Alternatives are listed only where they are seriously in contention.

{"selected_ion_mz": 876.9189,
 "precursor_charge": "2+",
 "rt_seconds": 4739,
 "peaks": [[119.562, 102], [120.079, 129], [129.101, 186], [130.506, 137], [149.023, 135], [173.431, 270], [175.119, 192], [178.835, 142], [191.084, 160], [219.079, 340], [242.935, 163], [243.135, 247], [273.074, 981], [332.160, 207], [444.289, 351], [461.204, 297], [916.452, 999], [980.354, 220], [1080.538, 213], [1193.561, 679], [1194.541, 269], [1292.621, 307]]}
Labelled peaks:
916.452 → y8+
1193.561 → y10+
444.289 → y4+
219.079 → b2+
1292.621 → y11+
461.204 → b4+
243.135 → internal LE
332.160 → b3+
175.119 → y1+
191.084 → a2+
Ranking:
  SMLEVNYPMEN[+0.9840]GIVR - confident
Precursor mass error: +0.6 ppm; Matched intensity: 56%; Cleavages seen: 7 of 14; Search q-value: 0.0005; Protein: Actin-related protein 2 (ACTR2, P61160); Taxon: Homo sapiens; Neutral mass: 1751.823 Da

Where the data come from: The sample derives from Homo sapiens. Sample conditions: strain: HaCaT; material: keratinocyte cell lysate; medium: DMEM with 10% fetal bovine serum. Protein digestion was performed with trypsin. The peptide ions were fragmented by HCD; the mass spectrometer was Orbitrap Fusion.